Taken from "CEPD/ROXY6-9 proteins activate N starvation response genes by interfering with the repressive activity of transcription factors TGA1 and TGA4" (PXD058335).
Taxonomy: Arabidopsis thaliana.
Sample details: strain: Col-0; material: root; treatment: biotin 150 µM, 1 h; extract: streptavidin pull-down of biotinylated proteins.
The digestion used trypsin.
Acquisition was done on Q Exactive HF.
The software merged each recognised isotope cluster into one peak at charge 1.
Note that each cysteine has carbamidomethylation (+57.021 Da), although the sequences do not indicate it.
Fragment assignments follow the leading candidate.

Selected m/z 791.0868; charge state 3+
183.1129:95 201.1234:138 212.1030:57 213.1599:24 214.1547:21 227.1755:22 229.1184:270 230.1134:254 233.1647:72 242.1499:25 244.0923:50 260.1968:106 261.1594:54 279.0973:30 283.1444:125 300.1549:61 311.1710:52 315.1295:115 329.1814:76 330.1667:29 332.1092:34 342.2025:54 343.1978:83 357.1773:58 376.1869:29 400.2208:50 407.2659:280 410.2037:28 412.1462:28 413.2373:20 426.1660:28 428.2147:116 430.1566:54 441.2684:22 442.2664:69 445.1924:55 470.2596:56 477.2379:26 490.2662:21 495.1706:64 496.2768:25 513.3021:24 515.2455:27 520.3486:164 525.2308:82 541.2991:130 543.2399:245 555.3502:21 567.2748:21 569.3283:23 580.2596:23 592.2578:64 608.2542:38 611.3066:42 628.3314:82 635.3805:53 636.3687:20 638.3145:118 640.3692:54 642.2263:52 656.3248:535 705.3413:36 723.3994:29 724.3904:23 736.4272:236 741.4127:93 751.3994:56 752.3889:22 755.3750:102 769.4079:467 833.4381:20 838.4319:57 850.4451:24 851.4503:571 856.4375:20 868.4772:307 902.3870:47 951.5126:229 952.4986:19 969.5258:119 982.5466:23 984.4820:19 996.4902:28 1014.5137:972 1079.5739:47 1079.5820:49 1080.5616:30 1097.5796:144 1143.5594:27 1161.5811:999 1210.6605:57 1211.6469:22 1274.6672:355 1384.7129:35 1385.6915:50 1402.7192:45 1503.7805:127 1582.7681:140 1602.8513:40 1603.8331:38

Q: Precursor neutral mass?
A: Multiplying (m/z − 1.00728) by 3 gives a neutral mass of 2370.239 Da.

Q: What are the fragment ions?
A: y9 at 1161.5811, y8 at 1014.5137, y7 at 851.4503, b7 at 656.3248, b8 at 769.4079, y10 at 1274.6672, b9 at 868.4772, y3 at 407.2659, b2 at 229.1184, int(TQ) at 230.1134, b6 at 543.2399, y6 at 736.4272, b10-H2O at 951.5126, y4 at 520.3486, b11 at 1097.5796, a2 at 201.1234, y12 at 1503.7805, b10 at 969.5258, b7-H2O at 638.3145, b5 at 428.2147, int(DAGA) at 315.1295, y2 at 260.1968, a8 at 741.4127, int(TQL) at 343.1978, b6-H2O at 525.2308, a7 at 628.3314, a4 at 329.1814, int(LF-CO) at 233.1647, int(IVTQ) at 442.2664, int(YDTD) at 495.1706, b3 at 300.1549, b4 at 357.1773, int(TQ-H2O) at 212.1030, b12 at 1210.6605, b8-H2O at 751.3994, int(DTDI) at 445.1924, int(LF) at 261.1594, int(DLI) at 342.2025, y5 at 635.3805, a5 at 400.2208, y11-NH3 at 1385.6915, int(DAG) at 244.0923, b11-H2O at 1079.5739, y11 at 1402.7192, y13 at 1602.8513, y11-H2O at 1384.7129, int(DTD) at 332.1092, int(YD) at 279.0973, b11-NH3 at 1080.5616, int(TDI) at 330.1667, int(DIF) at 376.1869, int(FYD) at 426.1660, b5-H2O at 410.2037, a6 at 515.2455, int(TDIF) at 477.2379, int(QL) at 242.1499, int(IV) at 213.1599, int(LI) at 227.1755, int(DLIV) at 441.2684, y12^2 at 752.3889, int(TQLF) at 490.2662, int(QL-CO) at 214.1547, int(ADLI) at 413.2373, y7-H2O at 833.4381

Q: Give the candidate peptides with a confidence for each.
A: {"IDAGADLIVTQLFYDTDIFLK": "99%"}

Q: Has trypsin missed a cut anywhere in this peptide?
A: No missed cleavages.

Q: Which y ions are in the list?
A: y2, y3, y4, y5, y6, y7, y8, y9, y10, y11, y12 and y13.

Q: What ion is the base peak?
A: What appears at m/z 1161.5811 is y9, namely the last 9 residues (FYDTDIFLK), charge 1+.